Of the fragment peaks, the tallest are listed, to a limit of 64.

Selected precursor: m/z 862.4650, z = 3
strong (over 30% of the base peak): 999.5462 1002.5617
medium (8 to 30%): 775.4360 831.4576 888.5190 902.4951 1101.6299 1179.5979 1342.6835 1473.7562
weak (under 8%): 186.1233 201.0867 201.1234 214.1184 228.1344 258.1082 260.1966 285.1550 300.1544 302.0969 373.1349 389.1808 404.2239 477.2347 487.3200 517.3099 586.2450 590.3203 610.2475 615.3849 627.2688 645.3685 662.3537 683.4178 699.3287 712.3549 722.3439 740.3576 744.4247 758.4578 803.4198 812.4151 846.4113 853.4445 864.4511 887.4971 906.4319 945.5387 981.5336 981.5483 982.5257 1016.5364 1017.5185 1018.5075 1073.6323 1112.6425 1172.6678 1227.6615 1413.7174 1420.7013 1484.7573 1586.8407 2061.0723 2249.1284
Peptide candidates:
* (cam)-KLAEYLIGGVAADDLPASEGANILK, leaning
* K(cam)LAEYLIGGVAADDLPASEGANILK, doubtful
From protein: Arginine deiminase (arcA, P13981)
Protein positions: 118-142
Organism: Pseudomonas aeruginosa
Fragment assignments under the best match:
- 999.55: y(10)
- 1002.56: b(9)
- 1101.63: b(10)
- 888.52: b(7)
- 1473.76: b(14)
- 831.46: y(8)
- 775.44: b(6)
- 902.50: y(9)
- 1342.68: y(13)
- 1172.67: b(11)
- 615.38: y(6)
- 1586.84: b(15)
- 945.54: b(8)
- 373.13: internal AADD
- 1227.66: y(12)
- 744.42: y(7)
- 662.35: b(5)
- 812.42: y(17)-17^2
- 982.53: y(10)-17
- 1073.63: a(10)
- 201.09: internal AE
- 302.10: internal ADD
- 1484.76: y(15)
- 477.23: internal LAEY
- 1413.72: y(14)
- 228.13: internal NI
- 981.53: y(10)-18
- 260.20: y(2)
- 186.12: b(1)
- 258.11: internal AAD
- 285.16: internal GGVA
- 214.12: internal GGV
- 487.32: y(4)

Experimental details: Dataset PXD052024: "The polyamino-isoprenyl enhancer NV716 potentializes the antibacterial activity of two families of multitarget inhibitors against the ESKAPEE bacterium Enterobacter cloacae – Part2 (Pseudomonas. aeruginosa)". Species: Pseudomonas aeruginosa BWHPSA046. Lysate (1 mg/mL) incubated with CyC32yne 200 µM or DMSO overnight; click reaction with desthiobiotin-PEG3-azide; acetone precipitation; streptavidin enrichment; in-gel trypsin digestion; nanoLC-MS/MS on Q Exactive Plus (HCD). Experimental condition: strain: PAO1; material: total cell lysate; extract: streptavidin enrichment of desthiobiotin-clicked proteins. Protease: trypsin. Instrument: Q Exactive Plus. These are deconvoluted peaks, so an ion of higher charge, the precursor included, can appear at its 1+ m/z.